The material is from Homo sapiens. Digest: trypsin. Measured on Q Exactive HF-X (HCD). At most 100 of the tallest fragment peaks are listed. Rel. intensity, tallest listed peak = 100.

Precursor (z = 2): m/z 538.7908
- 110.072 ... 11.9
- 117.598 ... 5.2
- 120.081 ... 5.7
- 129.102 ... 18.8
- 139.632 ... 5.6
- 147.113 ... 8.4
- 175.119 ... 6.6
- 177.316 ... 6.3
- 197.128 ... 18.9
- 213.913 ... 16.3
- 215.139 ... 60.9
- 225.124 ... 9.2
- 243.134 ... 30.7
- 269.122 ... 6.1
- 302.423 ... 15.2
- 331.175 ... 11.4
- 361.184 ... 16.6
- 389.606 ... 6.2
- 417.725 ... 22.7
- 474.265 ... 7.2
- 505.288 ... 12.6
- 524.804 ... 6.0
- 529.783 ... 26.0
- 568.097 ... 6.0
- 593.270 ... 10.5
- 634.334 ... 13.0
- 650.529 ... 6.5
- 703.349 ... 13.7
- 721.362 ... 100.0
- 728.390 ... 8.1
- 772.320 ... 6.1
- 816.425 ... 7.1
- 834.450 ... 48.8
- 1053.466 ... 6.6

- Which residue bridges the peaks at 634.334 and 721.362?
  Here the gap is 87.028, a match for serine (S) with its residue mass of 87.032.

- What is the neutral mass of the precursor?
  Applying (m/z − 1.00728) × 2 yields 1075.567 Da.

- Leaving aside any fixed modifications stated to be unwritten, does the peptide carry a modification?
  Yes. Reportable: oxidation on W7.

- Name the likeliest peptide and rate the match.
  ELISERW[+15.9949]K (confidence 90%)

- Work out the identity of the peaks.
  129.102: y1-H2O, 147.113: y1, 215.139: a2, 225.124: b2-H2O, 243.134: b2, 331.175: y2-H2O, 361.184: y5++, 417.725: y6++, 474.265: y7++, 505.288: y3, 529.783: prec-H2O++, 634.334: y4, 703.349: y5-H2O, 721.362: y5, 728.390: b6, 816.425: y6-H2O, 834.450: y6

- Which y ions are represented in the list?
  y1, y3, y4, y5, y6 and y7.